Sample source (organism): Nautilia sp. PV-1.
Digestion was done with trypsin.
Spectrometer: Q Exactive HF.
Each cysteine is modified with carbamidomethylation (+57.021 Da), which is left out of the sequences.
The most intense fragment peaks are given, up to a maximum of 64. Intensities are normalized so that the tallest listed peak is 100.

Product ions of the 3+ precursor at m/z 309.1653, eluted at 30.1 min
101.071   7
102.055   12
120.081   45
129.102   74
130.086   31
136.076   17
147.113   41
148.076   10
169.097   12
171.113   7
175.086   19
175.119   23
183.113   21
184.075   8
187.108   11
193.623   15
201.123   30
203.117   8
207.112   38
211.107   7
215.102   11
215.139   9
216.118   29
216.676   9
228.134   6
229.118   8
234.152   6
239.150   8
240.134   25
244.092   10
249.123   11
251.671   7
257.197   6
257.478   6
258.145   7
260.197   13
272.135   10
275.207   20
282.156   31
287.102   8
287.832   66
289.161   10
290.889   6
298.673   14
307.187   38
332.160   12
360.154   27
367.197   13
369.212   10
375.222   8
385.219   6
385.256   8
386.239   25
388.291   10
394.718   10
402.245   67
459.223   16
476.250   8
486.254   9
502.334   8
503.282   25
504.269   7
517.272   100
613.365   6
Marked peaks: y1 +K (147.113), y2 +K (275.207), y4 +VQ (502.334), y4^2 (251.671), y1-H2O (129.102), y1-NH3 (130.086), y2-H2O (257.197), y3-H2O (385.256), y3-NH3 (386.239), y3-NH3^2 (193.623), y5-H2O (613.365), y5-H2O^2 (307.187), b3-CH4SO (360.154), b4-CH4SO (459.223), precursor-CH4SO^3 (287.832), immonium Q (101.071), immonium E (102.055), immonium F (120.081)
Match: M[+15.9949]FEVQKK
Probability correct: 98%
Chemical formula: C41H68N10O12S | Precursor mass error: +0.2 ppm | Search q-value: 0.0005 | Precursor neutral mass: 924.474 Da | Order not shown by the fragments: M1-E3, V4-Q5